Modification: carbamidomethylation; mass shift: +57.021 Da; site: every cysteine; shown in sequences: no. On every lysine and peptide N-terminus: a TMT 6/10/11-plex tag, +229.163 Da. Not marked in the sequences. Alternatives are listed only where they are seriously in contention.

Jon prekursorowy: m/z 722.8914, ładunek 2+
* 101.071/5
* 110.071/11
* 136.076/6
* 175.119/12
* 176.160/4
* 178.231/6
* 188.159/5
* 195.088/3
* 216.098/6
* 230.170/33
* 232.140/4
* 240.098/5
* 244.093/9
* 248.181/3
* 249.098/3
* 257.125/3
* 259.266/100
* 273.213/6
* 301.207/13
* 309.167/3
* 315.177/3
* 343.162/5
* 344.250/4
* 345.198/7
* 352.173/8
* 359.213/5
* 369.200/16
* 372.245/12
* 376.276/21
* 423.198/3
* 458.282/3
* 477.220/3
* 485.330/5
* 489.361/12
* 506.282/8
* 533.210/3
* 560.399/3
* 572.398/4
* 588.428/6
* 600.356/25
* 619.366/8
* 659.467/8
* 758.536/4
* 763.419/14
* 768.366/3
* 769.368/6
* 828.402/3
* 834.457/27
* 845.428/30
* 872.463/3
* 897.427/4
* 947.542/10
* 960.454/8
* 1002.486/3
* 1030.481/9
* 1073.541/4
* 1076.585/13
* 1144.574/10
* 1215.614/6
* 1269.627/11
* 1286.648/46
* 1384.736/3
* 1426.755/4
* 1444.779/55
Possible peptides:
  AAIDYAIEHGR (99%)
Formula: C61[13C]4H102N17[15N]O19
Share of listed intensity explained: 48%
Cleavages seen: 10 of 10
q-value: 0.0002
Source protein: Isocitrate dehydrogenase [NADP] (icd, P39126)
Position in protein: 203-213
Organism: Bacillus subtilis
Measured neutral mass: 1443.768 Da
Order taken from the database: none
What each peak is: [(1444.779, "prec"), (230.170, "cleaved tag"), (845.428, "y7"), (834.457, "b6"), (600.356, "b4"), (369.200, "y3"), (763.419, "b5"), (1076.585, "b8"), (301.207, "b1"), (175.119, "y1"), (372.245, "b2"), (110.071, "immonium H"), (1144.574, "y10"), (947.542, "b7"), (352.173, "y3-NH3"), (960.454, "y8"), (273.213, "a1"), (136.076, "immonium Y"), (485.330, "b3"), (1073.541, "y9"), (344.250, "a2"), (232.140, "y2"), (828.402, "y7-NH3")]

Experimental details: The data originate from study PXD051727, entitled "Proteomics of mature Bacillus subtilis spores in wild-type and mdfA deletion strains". This sample is of Bacillus subtilis PY79 origin. Experimental condition: strain: PY79; material: mature spores; extract: high pH reversed-phase peptide fraction; fraction: 2. Enzyme used for proteolysis: trypsin. Measured on Orbitrap Fusion.